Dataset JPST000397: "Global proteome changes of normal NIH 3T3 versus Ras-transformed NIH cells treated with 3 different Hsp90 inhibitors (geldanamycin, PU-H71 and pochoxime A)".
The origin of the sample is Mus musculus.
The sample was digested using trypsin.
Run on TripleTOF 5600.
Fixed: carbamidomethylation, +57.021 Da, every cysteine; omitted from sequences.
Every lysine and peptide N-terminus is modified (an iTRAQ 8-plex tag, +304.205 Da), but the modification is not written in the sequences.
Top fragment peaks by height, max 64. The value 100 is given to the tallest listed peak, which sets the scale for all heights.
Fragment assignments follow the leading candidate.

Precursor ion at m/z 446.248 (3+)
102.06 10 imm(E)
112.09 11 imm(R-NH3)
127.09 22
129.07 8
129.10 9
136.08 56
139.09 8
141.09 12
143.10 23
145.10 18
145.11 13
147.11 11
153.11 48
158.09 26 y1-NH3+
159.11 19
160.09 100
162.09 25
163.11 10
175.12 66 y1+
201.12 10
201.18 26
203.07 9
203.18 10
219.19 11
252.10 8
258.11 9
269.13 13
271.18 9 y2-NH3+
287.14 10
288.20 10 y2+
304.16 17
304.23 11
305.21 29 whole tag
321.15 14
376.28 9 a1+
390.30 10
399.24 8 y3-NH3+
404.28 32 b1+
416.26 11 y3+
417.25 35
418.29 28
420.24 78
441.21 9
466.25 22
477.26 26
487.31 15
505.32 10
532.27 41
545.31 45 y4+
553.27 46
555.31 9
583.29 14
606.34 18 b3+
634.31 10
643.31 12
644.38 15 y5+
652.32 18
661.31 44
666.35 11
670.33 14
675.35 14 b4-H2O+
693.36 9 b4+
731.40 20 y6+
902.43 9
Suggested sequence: VSDSVEQLR
Confidence in the match: confident
Formula: C49[13C]7H97N16[15N]O20
Monoisotopic mass: 1335.7301 Da
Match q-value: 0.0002
Source protein: Mitochondrial import receptor subunit TOM34 (Tomm34, Q9CYG7)
Protein positions: 5-13
Neutral mass: 1335.722 Da